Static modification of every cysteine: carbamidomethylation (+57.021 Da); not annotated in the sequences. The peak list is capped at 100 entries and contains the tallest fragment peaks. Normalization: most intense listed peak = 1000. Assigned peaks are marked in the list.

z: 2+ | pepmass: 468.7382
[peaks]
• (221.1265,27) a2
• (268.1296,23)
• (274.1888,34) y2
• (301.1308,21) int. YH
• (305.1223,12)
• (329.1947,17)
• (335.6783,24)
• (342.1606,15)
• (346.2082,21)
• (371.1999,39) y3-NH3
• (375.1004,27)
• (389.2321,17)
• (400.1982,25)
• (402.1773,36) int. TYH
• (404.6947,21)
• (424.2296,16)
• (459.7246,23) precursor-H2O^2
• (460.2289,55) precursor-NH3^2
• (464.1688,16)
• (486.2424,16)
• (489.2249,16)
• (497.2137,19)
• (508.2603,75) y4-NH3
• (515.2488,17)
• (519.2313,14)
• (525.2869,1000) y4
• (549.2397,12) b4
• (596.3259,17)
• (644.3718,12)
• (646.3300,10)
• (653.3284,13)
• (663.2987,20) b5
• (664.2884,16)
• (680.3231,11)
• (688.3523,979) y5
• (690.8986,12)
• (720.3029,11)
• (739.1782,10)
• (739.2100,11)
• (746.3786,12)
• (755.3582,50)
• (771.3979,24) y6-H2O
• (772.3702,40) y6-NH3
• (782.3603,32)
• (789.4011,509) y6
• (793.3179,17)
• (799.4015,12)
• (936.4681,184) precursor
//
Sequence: FTYHNVR, confident, 99%
Modifications: none
Molecular formula: C43H61N13O11
Calculated monoisotopic mass: 935.4613 Da
Matched intensity: 85%
Backbone bonds with an ion: 5 of 6
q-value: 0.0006
Protein's organism: Homo sapiens
Neutral mass: 935.462 Da

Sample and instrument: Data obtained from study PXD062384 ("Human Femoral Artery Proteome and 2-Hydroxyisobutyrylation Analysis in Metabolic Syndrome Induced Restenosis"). The sample material stems from Homo sapiens. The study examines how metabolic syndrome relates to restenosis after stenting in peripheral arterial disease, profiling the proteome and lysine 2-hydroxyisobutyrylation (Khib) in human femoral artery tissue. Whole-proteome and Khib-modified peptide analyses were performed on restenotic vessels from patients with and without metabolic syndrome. The sample was digested using trypsin. Instrument for these spectra: timsTOF Pro. The peak lists were processed by MaxQuant, which moves fragments of known charge to their 1+ m/z.